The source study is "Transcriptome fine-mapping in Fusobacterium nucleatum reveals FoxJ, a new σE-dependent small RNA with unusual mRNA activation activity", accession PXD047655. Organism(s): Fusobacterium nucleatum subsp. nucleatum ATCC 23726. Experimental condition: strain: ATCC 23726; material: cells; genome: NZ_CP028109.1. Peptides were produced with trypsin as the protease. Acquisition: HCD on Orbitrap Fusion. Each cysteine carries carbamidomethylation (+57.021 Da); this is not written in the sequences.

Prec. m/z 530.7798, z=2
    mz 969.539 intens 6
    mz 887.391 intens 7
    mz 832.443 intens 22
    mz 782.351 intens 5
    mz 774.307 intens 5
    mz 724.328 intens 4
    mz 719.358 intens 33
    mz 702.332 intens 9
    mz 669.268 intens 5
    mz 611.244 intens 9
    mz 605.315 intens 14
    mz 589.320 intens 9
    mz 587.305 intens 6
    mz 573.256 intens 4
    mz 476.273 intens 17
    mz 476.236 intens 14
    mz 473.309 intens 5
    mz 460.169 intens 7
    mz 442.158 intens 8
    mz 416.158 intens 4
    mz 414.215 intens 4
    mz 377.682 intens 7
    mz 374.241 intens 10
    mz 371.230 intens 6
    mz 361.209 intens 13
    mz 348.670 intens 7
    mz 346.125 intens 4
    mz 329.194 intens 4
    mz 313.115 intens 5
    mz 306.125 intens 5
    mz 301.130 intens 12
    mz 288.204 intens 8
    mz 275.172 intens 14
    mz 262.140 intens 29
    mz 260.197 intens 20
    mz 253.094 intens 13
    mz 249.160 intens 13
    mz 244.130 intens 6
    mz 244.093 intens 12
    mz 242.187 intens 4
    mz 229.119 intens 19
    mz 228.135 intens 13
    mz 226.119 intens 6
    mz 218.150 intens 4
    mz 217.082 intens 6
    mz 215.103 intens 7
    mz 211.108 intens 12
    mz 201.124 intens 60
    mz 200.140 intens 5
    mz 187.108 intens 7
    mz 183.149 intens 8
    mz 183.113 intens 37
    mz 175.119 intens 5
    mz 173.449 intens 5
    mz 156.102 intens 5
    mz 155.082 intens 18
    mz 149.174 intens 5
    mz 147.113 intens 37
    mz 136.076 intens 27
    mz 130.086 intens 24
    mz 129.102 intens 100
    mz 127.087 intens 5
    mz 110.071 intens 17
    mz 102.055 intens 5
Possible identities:
- EVLNESELK	99%
Chemical formula: C45H77N11O18 | Cleavages seen: 6 of 8 | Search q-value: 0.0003 | Protein's organism: Fusobacterium nucleatum | Measured neutral mass: 1059.545 Da
Assigned peaks: y_1-H2O = 129.102, a_2 = 201.124, y_1 = 147.113, y_6 = 719.358, y_1-NH3 = 130.086, y_7 = 832.443, y_2 = 260.197, b_2 = 229.119, y_4 = 476.273, y_5 = 605.315, b_2-H2O = 211.108, y_6-NH3 = 702.332, int(NESE) = 460.169, y_3-H2O = 371.230, y_5-H2O = 587.305, a_1 = 102.055, int(ESE) = 346.125, y_2-H2O = 242.187